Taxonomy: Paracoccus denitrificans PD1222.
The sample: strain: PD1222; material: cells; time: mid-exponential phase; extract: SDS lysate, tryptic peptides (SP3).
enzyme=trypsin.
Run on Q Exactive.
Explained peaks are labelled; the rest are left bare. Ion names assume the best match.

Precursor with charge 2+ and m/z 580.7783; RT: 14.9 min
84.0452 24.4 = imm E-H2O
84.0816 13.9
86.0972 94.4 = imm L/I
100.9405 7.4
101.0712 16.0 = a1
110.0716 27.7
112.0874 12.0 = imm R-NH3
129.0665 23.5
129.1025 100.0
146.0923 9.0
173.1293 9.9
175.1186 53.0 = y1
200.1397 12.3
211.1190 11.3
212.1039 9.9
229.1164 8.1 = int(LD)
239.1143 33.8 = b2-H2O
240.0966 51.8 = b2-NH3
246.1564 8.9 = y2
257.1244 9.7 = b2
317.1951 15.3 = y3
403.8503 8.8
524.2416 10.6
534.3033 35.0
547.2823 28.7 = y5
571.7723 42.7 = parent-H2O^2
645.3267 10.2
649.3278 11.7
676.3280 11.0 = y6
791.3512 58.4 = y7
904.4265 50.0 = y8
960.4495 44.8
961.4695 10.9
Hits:
* QQLDETEAAR [99%]
Elemental formula: C46H77N15O20; Calculated mass: 1159.5469 Da; Explained intensity: 59%; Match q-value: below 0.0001; Source protein: OmpA/MotB domain protein (Pden_1404, A1B1W1); Protein positions: 137-146; Taxon: Paracoccus denitrificans; Observed mass: 1159.542 Da